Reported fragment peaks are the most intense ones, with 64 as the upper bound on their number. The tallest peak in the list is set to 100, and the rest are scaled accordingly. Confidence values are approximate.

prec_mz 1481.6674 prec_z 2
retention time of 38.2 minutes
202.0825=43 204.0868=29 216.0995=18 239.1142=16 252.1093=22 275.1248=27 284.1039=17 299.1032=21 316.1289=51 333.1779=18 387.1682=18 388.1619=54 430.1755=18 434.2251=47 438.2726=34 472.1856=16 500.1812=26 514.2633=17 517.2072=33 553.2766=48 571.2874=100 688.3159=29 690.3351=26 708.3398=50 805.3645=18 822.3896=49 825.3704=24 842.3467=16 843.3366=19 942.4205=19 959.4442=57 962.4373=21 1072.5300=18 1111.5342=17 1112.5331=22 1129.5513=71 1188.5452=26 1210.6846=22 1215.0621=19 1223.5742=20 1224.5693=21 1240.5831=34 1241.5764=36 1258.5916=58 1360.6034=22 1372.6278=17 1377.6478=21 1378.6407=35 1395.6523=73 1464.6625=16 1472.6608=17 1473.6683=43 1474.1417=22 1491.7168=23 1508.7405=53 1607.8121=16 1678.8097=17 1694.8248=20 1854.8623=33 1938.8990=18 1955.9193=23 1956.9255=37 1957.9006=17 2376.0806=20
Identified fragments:
333.18 → y2 +E(cam)K
434.23 → y3 +T
571.29 → y4 +H
708.34 → y5 +H
822.39 → y6 +N
959.44 → y7 +H
1072.53 → y8 +L
1129.55 → y9 +G
1258.59 → y10 +E
1395.65 → y11 +H
1508.74 → y12 +L
1607.81 → y13 +V
1694.82 → y14 +S
1854.86 → y15 +C(cam)
1955.92 → y16 +T
1223.57 → y21²⁺
202.08 → b2 +SN
388.16 → b3 +W
517.21 → b4 +E
553.28 → y4-H2O
690.34 → y5-H2O
805.36 → y6-NH3
942.42 → y7-NH3
1111.53 → y9-H2O
1112.53 → y9-NH3
1240.58 → y10-H2O
1241.58 → y10-NH3
1377.65 → y11-H2O
1378.64 → y11-NH3
1491.72 → y12-NH3
1938.90 → y16-NH3
1215.06 → y21-NH3²⁺
1372.63 → y23-NH3²⁺
500.18 → b4-NH3
842.35 → b8-H2O
843.34 → b8-NH3
1472.66 → precursor-H2O²⁺
216.10 → internal NT
239.11 → internal HT
252.11 → internal HN
275.12 → internal HH
316.13 → internal WE
387.17 → internal WEA
430.18 → internal NWE
1956.93 → y16 M+1
Possible identities:
  SNWEAGNTFTC(cam)SVLHEGLHNHHTE(cam)K 65%
  SNWEAGNTFTC(cam)SVLHEGLHNHHTEK(cam) 10%
  something else 25%
Too few site-determining ions to place the modification firmly.
Measured neutral mass: 2961.320 Da

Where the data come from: Digestion enzyme: trypsin. These are HCD spectra acquired on Q Exactive.